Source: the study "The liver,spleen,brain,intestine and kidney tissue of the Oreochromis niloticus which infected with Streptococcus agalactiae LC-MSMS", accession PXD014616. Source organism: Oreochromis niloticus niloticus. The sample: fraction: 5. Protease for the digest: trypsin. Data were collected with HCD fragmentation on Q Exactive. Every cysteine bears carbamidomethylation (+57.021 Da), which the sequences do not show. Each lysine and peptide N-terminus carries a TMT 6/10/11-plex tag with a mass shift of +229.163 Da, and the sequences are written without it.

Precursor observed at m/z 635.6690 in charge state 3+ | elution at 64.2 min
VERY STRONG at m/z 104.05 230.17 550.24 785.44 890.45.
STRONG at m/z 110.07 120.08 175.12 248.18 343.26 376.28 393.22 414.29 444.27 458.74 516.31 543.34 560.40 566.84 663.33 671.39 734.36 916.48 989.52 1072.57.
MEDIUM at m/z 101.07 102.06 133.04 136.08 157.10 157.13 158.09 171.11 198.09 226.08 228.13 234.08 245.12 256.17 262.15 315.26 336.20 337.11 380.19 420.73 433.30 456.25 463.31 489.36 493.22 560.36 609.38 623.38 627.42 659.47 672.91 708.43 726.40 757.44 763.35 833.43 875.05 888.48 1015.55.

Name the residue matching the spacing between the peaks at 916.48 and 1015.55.
A difference of 99.07 is observed; it matches valine (V), residue mass 99.07.

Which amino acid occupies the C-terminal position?
R, arginine.

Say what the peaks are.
{"y1 +R": 175.12, "y2 +S": 262.15, "y4 +CA": 493.22, "y5 +G": 550.24, "y6 +I": 663.33, "y7 +A": 734.36, "y8 +V": 833.43, "y9 +G": 890.45, "y10 +V": 989.52, "b1 +I": 343.26, "b2 +A": 414.29, "b3 +E": 543.34, "b4 +Q": 671.39, "b5 +N": 785.44, "b6 +M": 916.48, "b7 +V": 1015.55, "b8 +G": 1072.57, "y1-NH3": 158.09, "y2-NH3": 245.12, "a1": 315.26, "a5": 757.44, "a6": 888.48, "internal VG": 157.10, "internal VA": 171.11, "internal GVA": 228.13, "internal VGV": 256.17, "imm Q": 101.07, "imm E": 102.06, "imm M": 104.05, "imm C(cam)": 133.04, "tag ion": 230.17}

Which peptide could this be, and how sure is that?
IAEQNMVGVAIGCASR
Match confidence: almost certain, 99%
Alternatives: none close